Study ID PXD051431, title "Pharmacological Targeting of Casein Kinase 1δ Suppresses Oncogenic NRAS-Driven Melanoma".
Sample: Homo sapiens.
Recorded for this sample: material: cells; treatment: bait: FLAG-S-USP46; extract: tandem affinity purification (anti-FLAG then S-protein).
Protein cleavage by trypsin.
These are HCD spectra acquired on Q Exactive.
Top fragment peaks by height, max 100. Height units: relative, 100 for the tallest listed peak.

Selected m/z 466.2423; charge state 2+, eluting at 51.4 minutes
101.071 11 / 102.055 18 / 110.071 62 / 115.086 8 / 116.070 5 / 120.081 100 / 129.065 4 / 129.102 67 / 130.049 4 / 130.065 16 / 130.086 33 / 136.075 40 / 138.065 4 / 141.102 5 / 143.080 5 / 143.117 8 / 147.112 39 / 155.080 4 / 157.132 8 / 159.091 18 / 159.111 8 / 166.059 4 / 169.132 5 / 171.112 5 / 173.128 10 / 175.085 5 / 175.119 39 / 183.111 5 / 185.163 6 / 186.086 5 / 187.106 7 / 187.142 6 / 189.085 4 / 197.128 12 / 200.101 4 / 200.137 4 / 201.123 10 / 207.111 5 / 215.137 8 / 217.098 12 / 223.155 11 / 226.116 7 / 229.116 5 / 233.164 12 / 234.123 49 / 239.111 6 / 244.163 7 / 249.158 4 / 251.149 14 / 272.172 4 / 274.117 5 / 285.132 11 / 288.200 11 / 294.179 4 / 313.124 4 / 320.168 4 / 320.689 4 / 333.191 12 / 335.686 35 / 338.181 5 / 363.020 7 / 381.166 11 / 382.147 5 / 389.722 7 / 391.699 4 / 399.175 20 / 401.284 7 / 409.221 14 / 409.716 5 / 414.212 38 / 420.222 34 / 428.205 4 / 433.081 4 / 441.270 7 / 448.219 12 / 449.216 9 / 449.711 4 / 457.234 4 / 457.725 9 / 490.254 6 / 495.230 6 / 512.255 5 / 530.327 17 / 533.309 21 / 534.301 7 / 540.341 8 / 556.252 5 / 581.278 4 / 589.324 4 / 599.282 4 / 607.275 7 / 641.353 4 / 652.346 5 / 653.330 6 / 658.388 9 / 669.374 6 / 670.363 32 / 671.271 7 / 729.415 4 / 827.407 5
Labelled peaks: 147.11 y1, 333.19 y2, 420.22 y3, 533.31 y4, 670.36 y5, 335.69 y5++, 409.22 y6++, 399.18 b3, 512.26 b4, 129.10 y1-H2O, 130.09 y1-NH3, 652.35 y5-H2O, 653.33 y5-NH3, 381.17 b3-H2O, 382.15 b3-NH3, 495.23 b4-NH3, 581.28 b5-H2O, 234.12 a2, 457.23 p-H2O++, 457.73 p-NH3++, 173.13 internal IS-CO, 183.11 internal IS-H2O, 201.12 internal IS, 223.16 internal HI-CO, 251.15 internal HI, 274.12 internal SW, 285.13 internal FH, 320.17 internal HIS-H2O, 338.18 internal HIS, 110.07 Imm-H, 120.08 Imm-F, 159.09 Imm-W
Proposed sequence: NFHISWK
Confidence: almost certain
Modified residues: none | Elemental formula: C45H62N12O10 | Monoisotopic mass: 930.4712 Da | Mass error: -1.2 ppm | Bond coverage: 6 of 6 | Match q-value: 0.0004 | Specificity: one end was not made by the enzyme | Residues whose order the peaks leave open: none